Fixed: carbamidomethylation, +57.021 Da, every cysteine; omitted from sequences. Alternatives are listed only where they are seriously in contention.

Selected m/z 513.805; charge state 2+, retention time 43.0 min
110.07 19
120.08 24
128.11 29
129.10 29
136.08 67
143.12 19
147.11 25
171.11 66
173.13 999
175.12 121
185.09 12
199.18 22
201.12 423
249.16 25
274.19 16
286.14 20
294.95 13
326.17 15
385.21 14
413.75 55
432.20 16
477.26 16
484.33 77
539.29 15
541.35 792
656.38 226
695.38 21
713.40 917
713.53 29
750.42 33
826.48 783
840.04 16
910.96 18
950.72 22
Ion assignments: 175.12 y1+; 274.19 y2+; 484.33 y4+; 541.35 y5+; 656.38 y6+; 713.40 y7+; 826.48 y8+; 413.75 y8++; 201.12 b2+; 173.13 a2+; 143.12 int(IG-CO); 171.11 int(IG); 286.14 int(IGD)
Proposed peptide: SIIGDGPIVR, 0.99
Molecular formula: C45H79N13O14
Explained intensity: 90%
Bond coverage: 7 of 9
Source protein: Receptor-type tyrosine-protein phosphatase U (PTPRU, Q92729)
Protein's organism: Homo sapiens
Order not fixed by the main ion series: S1-I2, P7-I8

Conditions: Sample source (organism): Homo sapiens. The technique used to fragment the peptides was HCD.